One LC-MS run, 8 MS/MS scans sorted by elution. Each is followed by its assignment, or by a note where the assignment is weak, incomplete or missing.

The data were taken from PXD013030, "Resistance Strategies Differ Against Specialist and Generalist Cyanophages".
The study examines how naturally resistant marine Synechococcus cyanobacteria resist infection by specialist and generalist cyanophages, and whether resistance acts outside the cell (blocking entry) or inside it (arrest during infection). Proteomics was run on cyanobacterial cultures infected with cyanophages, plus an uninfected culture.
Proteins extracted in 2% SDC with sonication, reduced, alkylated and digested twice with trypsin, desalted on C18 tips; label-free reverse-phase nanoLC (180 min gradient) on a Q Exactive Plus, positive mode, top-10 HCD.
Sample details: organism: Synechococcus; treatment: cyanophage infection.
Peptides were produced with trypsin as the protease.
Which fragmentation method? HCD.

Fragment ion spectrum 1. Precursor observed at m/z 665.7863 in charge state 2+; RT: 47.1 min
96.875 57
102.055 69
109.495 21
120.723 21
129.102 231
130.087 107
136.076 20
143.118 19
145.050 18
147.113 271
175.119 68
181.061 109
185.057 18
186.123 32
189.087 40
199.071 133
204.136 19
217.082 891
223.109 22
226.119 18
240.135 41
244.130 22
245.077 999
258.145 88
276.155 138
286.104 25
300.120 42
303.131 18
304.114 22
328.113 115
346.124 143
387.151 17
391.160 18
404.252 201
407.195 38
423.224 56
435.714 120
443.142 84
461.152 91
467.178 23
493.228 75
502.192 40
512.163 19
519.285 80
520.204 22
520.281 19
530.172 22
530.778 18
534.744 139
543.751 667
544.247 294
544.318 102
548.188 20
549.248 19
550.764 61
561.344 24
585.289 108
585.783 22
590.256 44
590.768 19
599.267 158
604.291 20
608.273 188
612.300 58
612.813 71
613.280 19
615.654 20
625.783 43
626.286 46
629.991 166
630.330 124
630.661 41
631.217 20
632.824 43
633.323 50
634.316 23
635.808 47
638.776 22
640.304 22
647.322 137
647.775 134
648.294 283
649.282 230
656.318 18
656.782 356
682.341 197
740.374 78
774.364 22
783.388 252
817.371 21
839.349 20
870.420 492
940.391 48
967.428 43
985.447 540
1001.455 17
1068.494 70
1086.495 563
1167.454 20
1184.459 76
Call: DETDSTYDKEK
Probability: 99%
PTMs: none
Molecular formula: C54H83N13O26
What each peak is:
m/z 147.11: y1
m/z 276.16: y2
m/z 404.25: y3
m/z 682.34: y5
m/z 783.39: y6
m/z 870.42: y7
m/z 435.71: y7²⁺
m/z 985.45: y8
m/z 493.23: y8²⁺
m/z 1086.50: y9
m/z 543.75: y9²⁺
m/z 608.27: y10²⁺
m/z 245.08: b2
m/z 346.12: b3
m/z 461.15: b4
m/z 548.19: b5
m/z 1184.46: b10
m/z 129.10: y1-H2O
m/z 130.09: y1-NH3
m/z 258.15: y2-H2O
m/z 967.43: y8-H2O
m/z 1068.49: y9-H2O
m/z 534.74: y9-H2O²⁺
m/z 599.27: y10-H2O²⁺
m/z 328.11: b3-H2O
m/z 443.14: b4-H2O
m/z 530.17: b5-H2O
m/z 631.22: b6-H2O
m/z 217.08: a2
m/z 656.78: precursor-H2O²⁺
m/z 189.09: int(ST)
m/z 244.13: int(DK)
m/z 286.10: int(TDS-H2O)
m/z 304.11: int(TDS)
m/z 407.20: int(YDK)
m/z 467.18: int(DSTY)
m/z 102.06: imm E
m/z 136.08: imm Y

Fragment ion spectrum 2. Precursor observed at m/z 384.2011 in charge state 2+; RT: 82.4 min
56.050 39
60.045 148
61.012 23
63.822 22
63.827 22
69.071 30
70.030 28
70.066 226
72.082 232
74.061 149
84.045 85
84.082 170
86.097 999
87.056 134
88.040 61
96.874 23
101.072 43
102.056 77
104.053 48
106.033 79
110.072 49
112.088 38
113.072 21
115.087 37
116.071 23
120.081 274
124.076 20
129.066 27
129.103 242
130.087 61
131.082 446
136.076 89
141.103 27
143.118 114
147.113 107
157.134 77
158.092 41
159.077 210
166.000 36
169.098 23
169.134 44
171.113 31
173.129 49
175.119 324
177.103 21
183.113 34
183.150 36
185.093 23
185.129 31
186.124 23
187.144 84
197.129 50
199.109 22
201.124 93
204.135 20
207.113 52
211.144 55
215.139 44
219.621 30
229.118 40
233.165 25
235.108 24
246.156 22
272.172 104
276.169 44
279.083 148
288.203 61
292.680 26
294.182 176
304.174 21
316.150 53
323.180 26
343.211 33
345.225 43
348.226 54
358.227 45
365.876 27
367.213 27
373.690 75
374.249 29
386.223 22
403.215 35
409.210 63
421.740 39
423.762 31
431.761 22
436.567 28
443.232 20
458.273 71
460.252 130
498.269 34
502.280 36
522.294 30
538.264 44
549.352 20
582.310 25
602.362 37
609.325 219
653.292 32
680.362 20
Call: SASLDFK
Probability: 90%
PTMs: none
Molecular formula: C34H54N8O12
What each peak is:
m/z 147.11: y1
m/z 294.18: y2
m/z 409.21: y3
m/z 522.29: y4
m/z 609.33: y5
m/z 680.36: y6
m/z 159.08: b2
m/z 129.10: y1-H2O
m/z 130.09: y1-NH3
m/z 276.17: y2-H2O
m/z 60.05: a1
m/z 131.08: a2
m/z 316.15: int(SLD)
m/z 84.08: imm K-NH3
m/z 86.10: imm L/I
m/z 88.04: imm D
m/z 120.08: imm F

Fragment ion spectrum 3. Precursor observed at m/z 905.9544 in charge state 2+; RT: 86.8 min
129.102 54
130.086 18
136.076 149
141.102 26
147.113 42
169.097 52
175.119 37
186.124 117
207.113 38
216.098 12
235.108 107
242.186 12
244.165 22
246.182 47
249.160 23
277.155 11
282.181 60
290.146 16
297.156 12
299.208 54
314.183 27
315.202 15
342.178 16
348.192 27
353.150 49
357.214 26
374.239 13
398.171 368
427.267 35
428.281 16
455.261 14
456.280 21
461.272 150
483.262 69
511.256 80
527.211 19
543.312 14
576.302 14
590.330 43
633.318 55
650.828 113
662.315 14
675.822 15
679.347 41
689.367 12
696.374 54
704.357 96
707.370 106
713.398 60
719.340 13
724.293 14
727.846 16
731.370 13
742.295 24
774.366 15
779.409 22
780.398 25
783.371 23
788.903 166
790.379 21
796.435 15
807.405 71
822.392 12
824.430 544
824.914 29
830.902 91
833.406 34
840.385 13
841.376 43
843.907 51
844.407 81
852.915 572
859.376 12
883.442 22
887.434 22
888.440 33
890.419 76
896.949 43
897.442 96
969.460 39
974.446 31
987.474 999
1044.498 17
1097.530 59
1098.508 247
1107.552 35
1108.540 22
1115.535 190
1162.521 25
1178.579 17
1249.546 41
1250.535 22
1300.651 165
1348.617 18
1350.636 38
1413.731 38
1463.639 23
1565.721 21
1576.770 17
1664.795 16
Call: YAYLK(+57.02)QPGEAGDSQVK
Probability: 90%
PTMs: carbamidomethylation on K5
Molecular formula: C80H123N21O27
What each peak is:
m/z 147.11: y1
m/z 246.18: y2
m/z 374.24: y3
m/z 461.27: y4
m/z 576.30: y5
m/z 633.32: y6
m/z 704.36: y7
m/z 833.41: y8
m/z 890.42: y9
m/z 987.47: y10
m/z 1115.54: y11
m/z 1300.65: y12
m/z 650.83: y12²⁺
m/z 1413.73: y13
m/z 707.37: y13²⁺
m/z 788.90: y14²⁺
m/z 235.11: b2
m/z 398.17: b3
m/z 511.26: b4
m/z 696.37: b5
m/z 824.43: b6
m/z 1107.55: b9
m/z 1178.58: b10
m/z 1350.64: b12
m/z 675.82: b12²⁺
m/z 719.34: b13²⁺
m/z 1565.72: b14
m/z 783.37: b14²⁺
m/z 1664.80: b15
m/z 129.10: y1-H2O
m/z 130.09: y1-NH3
m/z 357.21: y3-NH3
m/z 969.46: y10-H2O
m/z 1097.53: y11-H2O
m/z 1098.51: y11-NH3
m/z 780.40: y14-NH3²⁺
m/z 679.35: b5-NH3
m/z 807.41: b6-NH3
m/z 774.37: b14-H2O²⁺
m/z 207.11: a2
m/z 483.26: a4
m/z 796.44: a6
m/z 896.95: precursor-H2O²⁺
m/z 897.44: precursor-NH3²⁺
m/z 216.10: int(SQ)
m/z 249.16: int(YL-CO)
m/z 277.16: int(YL)
m/z 299.21: int(LK(+57.02))
m/z 314.18: int(K(+57.02)Q)
m/z 348.19: int(AYL)
m/z 427.27: int(LK(+57.02)Q)
m/z 527.21: int(PGEAGD)
m/z 590.33: int(YLK(+57.02)Q)
m/z 136.08: imm Y

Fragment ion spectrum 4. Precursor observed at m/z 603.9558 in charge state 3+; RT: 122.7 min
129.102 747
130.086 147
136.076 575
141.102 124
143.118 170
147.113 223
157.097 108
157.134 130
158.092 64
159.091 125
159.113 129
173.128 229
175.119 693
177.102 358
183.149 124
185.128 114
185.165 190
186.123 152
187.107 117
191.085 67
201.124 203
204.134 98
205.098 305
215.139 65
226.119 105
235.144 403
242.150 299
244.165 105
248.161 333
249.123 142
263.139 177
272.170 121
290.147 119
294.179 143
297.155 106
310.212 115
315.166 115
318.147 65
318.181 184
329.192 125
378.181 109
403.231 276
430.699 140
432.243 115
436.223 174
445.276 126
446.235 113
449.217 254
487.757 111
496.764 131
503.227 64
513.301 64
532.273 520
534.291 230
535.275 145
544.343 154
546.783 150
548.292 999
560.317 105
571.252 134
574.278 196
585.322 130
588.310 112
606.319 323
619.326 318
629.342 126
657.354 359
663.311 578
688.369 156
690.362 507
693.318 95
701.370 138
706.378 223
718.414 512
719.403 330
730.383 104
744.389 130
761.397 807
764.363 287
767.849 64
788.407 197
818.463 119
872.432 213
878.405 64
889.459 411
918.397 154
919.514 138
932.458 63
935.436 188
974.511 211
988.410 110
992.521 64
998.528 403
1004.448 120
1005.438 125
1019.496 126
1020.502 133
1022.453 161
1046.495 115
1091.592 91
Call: K(+57.02)LDVSGMSGNTMEIDR
Probability: 30%
Could also be: (+57.02)-KLDVSGMSGNTMEIDR, 25%; KLD(+57.02)VSGMSGNTMEIDR, 20%
What each peak is (first sequence):
m/z 175.12: y1
m/z 290.15: y2
m/z 403.23: y3
m/z 532.27: y4
m/z 663.31: y5
m/z 764.36: y6
m/z 878.41: y7
m/z 935.44: y8
m/z 1022.45: y9
m/z 513.30: b4
m/z 657.35: b6
m/z 788.41: b7
m/z 932.46: b9
m/z 1046.50: b10
m/z 574.28: b11²⁺
m/z 158.09: y1-NH3
m/z 430.70: y7-H2O²⁺
m/z 918.40: y8-NH3
m/z 1004.45: y9-H2O
m/z 1005.44: y9-NH3
m/z 503.23: y9-NH3²⁺
m/z 141.10: b2-H2O²⁺

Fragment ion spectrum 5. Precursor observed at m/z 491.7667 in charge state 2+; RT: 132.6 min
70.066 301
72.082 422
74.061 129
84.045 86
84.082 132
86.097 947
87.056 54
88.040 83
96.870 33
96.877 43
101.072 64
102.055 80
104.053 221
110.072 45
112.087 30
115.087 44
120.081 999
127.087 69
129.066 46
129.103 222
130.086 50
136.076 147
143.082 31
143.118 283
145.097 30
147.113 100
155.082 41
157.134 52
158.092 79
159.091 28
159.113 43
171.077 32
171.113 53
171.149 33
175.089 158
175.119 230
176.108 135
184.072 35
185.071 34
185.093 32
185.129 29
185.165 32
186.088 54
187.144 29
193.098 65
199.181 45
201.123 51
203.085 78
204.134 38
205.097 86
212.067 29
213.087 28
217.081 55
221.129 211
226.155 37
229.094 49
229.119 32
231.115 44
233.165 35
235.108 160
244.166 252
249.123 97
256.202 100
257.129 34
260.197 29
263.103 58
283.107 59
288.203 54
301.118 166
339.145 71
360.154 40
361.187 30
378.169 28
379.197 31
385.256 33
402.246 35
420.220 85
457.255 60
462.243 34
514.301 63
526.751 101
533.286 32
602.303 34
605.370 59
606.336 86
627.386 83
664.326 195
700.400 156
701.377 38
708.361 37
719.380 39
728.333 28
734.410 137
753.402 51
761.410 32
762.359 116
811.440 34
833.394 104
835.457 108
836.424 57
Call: FTETFLPK
Probability: 45%
What each peak is:
m/z 147.11: y1
m/z 244.17: y2
m/z 605.37: y5
m/z 734.41: y6
m/z 835.46: y7
m/z 249.12: b2
m/z 378.17: b3
m/z 836.42: b7
m/z 129.10: y1-H2O
m/z 130.09: y1-NH3
m/z 226.16: y2-H2O
m/z 231.12: b2-H2O
m/z 360.15: b3-H2O
m/z 221.13: a2
m/z 70.07: imm P
m/z 74.06: imm T
m/z 84.05: imm E-H2O
m/z 84.08: imm K-NH3
m/z 86.10: imm L/I
m/z 102.06: imm E
m/z 120.08: imm F

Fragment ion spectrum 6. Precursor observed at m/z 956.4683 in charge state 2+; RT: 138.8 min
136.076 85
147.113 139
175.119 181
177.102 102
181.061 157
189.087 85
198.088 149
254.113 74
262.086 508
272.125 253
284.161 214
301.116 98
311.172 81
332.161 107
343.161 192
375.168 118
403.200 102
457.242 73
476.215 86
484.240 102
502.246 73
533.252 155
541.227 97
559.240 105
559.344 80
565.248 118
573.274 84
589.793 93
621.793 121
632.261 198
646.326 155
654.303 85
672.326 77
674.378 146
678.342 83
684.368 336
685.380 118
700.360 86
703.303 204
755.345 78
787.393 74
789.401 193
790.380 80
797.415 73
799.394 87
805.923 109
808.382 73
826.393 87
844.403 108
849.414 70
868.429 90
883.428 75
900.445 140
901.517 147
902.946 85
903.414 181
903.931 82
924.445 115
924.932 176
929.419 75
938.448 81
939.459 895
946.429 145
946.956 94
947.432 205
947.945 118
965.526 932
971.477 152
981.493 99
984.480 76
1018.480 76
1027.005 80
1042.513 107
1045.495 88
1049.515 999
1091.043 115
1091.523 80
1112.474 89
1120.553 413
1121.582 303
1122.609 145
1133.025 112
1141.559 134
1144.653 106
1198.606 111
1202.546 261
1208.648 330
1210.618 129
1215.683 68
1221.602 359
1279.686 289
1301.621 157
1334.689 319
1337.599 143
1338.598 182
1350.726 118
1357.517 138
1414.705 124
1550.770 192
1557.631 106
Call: ANDPYAASGVPALRPM(+15.99)PPA isolated at M+1
Probability: 45%
What each peak is:
m/z 284.16: y3
m/z 965.53: y9
m/z 1208.65: y12
m/z 1279.69: y13
m/z 1350.73: y14
m/z 805.92: y16²⁺
m/z 301.12: b3
m/z 703.30: b7
m/z 946.43: b10
m/z 1144.65: y12-CH4SO
m/z 1215.68: y13-CH4SO
m/z 797.42: y16-NH3²⁺
m/z 902.95: b18-NH3²⁺
m/z 136.08: imm Y
m/z 947.43: b10 isotope

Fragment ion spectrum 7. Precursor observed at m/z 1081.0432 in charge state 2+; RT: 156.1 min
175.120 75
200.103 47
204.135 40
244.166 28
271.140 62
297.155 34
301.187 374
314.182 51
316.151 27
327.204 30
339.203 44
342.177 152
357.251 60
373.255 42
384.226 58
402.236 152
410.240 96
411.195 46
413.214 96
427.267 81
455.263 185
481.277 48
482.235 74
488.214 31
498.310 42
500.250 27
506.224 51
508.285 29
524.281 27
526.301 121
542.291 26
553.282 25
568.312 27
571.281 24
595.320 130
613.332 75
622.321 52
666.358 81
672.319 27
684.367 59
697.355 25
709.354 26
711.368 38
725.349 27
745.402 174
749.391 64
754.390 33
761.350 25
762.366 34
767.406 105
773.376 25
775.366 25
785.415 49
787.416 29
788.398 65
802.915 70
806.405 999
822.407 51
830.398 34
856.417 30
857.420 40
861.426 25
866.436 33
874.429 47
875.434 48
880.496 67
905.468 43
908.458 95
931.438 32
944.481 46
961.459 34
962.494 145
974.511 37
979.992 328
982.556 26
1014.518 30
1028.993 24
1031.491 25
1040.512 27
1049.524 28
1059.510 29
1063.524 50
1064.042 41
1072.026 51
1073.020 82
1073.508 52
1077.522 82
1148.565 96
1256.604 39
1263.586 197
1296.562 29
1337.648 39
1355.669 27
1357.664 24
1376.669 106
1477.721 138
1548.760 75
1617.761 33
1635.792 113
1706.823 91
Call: unassigned

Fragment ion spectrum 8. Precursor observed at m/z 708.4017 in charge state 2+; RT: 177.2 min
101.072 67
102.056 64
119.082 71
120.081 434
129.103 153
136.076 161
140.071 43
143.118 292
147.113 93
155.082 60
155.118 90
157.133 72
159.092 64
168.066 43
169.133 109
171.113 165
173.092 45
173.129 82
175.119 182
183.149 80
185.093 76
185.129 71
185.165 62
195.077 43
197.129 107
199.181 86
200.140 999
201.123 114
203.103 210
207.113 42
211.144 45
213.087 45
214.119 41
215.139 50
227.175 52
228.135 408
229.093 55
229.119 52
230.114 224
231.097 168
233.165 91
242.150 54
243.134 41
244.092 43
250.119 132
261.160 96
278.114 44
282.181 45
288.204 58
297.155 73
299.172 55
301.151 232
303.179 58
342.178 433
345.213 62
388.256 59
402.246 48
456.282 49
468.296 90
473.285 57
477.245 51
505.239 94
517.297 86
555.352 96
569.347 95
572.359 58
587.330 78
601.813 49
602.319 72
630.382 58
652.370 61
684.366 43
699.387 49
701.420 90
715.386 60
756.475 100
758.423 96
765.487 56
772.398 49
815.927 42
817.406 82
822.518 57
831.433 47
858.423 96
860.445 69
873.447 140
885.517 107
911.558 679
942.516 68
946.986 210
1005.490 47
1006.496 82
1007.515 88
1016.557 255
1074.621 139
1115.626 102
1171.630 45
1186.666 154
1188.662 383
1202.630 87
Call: (+57.02)-GINYPIALEGALK
Probability: 65%
What each peak is:
m/z 147.11: y1
m/z 388.26: y4
m/z 517.30: y5
m/z 630.38: y6
m/z 701.42: y7
m/z 911.56: y9
m/z 456.28: y9²⁺
m/z 1074.62: y10
m/z 1188.66: y11
m/z 228.14: b2
m/z 342.18: b3
m/z 505.24: b4
m/z 129.10: y1-H2O
m/z 1171.63: y11-NH3
m/z 200.14: a2
m/z 477.25: a4
m/z 242.15: int(GAL)
m/z 282.18: int(PIA)
m/z 102.06: imm E
m/z 136.08: imm Y